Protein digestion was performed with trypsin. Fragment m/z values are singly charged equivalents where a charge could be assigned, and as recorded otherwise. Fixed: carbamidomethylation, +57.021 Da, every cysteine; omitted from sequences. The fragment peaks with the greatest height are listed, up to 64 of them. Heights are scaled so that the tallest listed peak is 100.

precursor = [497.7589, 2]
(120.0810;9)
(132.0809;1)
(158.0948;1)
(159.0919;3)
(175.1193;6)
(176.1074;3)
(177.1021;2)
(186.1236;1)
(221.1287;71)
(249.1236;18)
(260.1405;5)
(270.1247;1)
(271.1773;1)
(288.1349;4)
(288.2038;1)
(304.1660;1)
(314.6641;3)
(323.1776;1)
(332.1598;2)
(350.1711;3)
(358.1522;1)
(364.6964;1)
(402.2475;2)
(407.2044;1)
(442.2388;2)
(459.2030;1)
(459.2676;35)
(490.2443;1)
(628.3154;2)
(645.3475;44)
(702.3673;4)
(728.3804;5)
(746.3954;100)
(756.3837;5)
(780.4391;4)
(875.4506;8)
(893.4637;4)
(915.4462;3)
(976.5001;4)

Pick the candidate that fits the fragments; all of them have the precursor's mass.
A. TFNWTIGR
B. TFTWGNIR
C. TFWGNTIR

B, i.e. TFTWGNIR. Matching the b and y ions to the spectrum gives 4 for A, 10 for B and 5 for C.

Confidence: 99%
Identified fragments:
746.3954,y6
221.1287,a2
645.3475,y5
459.2676,y4
249.1236,b2
120.0810,immonium F
875.4506,y7-H2O
175.1193,y1
260.1405,int. TW-CO
728.3804,y6-H2O
893.4637,y7
288.1349,int. TW
159.0919,immonium W
350.1711,b3
314.6641,y5-NH3²⁺
442.2388,y4-NH3
628.3154,y5-NH3
402.2475,y3
332.1598,b3-H2O
158.0948,y1-NH3
288.2038,y2
364.6964,y6-H2O²⁺
271.1773,y2-NH3
459.2030,int. TWGN
323.1776,y5²⁺
270.1247,int. TW-H2O
358.1522,int. WGN